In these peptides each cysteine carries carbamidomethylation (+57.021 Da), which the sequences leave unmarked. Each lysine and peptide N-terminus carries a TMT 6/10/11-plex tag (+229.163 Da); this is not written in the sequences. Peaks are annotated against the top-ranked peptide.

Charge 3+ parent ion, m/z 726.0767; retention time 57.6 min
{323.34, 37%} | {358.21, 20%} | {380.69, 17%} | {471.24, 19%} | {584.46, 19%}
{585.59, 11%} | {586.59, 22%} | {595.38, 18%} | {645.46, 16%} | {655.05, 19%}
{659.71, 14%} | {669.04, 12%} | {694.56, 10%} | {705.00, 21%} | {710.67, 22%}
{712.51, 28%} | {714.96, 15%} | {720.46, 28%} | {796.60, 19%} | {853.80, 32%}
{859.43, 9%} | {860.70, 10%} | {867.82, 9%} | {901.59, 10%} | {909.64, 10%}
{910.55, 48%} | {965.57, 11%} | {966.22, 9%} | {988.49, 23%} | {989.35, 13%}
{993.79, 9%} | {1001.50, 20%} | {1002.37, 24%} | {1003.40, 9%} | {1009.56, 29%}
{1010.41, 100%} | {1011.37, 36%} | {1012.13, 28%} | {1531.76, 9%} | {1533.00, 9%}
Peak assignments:
y3 2+ 323.34
b1 358.21
y4 2+ 380.69
b2 471.24
b3 584.46
y3 645.46
y9 2+ 659.71
b4-H2O 694.56
b4 712.51
prec-H2O 3+ 720.46
y12 2+ 853.80
b5 859.43
b6 988.49
b6 M+1 989.35
b13 2+ 1001.50
b11 1531.76
Interpretation: QLLQFENNAEDLKR (0.99)
Formula: C90[13C]8H160N24[15N]2O29
Precursor mass error: +1.3 ppm
Matched intensity: 38%
Bond coverage: 9 of 13
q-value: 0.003
Protein: Spectrin alpha chain, erythrocytic 1 (Spta1, P08032)
Precursor neutral mass: 2175.208 Da
Specificity: one end was not made by the enzyme
Order not fixed by the main ion series: N7-E10, L12-K13

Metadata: The study's record names Homo sapiens and Mus musculus. The sample: material: sorted blood reticulocytes; method: TMT multiplexed, SPS-MS3 with FAIMS; fraction: BPRP fraction 09. Digested with trypsin. The fragmentation method was CID. Low-resolution MS/MS; allow 0.5 m/z on fragment masses.